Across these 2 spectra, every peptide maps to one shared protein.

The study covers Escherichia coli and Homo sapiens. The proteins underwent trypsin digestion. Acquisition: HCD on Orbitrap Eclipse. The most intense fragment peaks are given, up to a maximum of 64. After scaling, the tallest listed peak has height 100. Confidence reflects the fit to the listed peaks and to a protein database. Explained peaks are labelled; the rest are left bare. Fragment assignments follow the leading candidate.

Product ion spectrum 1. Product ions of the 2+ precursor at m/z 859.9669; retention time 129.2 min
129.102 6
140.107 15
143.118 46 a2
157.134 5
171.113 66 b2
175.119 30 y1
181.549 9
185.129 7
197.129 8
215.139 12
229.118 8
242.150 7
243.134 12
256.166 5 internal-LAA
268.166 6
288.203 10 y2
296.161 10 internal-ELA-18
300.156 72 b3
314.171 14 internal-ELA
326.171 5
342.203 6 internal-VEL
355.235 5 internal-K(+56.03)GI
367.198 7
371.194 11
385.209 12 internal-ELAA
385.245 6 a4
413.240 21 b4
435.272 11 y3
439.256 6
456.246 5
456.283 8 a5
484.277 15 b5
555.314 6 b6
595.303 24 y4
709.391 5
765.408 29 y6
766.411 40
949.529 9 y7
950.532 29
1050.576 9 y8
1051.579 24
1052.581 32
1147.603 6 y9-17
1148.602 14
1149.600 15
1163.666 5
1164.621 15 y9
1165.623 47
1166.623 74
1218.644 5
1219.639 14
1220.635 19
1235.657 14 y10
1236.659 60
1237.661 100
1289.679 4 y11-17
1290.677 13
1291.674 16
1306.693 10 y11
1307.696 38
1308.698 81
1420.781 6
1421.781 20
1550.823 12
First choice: AVELAANTK(+56.03)GIC(+57.02)FIR
Estimated confidence: fairly confident, 90%

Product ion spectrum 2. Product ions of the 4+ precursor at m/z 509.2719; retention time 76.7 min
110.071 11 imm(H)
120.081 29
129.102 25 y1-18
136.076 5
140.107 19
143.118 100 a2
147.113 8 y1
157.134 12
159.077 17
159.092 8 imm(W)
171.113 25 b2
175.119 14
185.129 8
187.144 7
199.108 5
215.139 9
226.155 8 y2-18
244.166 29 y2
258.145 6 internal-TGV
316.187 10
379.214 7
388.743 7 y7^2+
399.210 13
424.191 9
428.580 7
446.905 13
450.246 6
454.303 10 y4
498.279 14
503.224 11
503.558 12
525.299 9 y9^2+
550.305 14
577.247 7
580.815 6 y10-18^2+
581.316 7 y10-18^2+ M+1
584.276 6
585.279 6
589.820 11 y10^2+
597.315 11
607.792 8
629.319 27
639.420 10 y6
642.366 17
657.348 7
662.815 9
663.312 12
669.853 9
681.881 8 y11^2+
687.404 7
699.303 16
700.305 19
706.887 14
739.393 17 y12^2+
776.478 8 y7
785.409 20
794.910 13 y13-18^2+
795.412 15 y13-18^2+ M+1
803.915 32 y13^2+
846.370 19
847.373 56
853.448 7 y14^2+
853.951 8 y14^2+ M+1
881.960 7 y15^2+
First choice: GITGVEDK(+56.03)ESWHGKPLPK
Estimated confidence: fairly confident, 90%

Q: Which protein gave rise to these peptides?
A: Transketolase (TKT, P29401, Homo sapiens).

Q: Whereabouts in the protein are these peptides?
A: GITGVEDKESWHGKPLPK (247-264), AVELAANTKGICFIR (457-471).

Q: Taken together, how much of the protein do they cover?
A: The covered part amounts to 33 of 623 residues (5%).